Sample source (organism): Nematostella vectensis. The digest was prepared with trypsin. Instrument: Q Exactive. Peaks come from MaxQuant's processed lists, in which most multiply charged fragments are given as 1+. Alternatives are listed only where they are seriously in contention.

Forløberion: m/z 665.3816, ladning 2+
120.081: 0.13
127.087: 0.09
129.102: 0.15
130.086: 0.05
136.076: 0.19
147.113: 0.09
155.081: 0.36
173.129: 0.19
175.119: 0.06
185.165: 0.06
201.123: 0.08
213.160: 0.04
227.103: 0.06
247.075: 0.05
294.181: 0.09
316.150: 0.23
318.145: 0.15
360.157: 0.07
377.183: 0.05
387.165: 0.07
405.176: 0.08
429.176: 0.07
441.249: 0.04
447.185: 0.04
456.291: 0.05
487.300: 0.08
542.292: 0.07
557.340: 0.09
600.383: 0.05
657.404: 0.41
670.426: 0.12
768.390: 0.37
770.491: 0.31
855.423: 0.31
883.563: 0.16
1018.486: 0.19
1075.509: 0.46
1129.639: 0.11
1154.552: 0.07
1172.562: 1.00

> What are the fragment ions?
a2 (173.129), y1 (175.119), b2 (201.123), b3 (316.150), internal IDM (360.157), b4-H2O (429.176), y4 (487.300), y5 (600.383), y6 (657.404), y7 (770.491), y10 (1129.639)

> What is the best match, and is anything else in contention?
1. SIDMLLGLIQAR | 0.99

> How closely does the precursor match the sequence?
A theoretical m/z of 665.3816 puts the error at 0.0 ppm.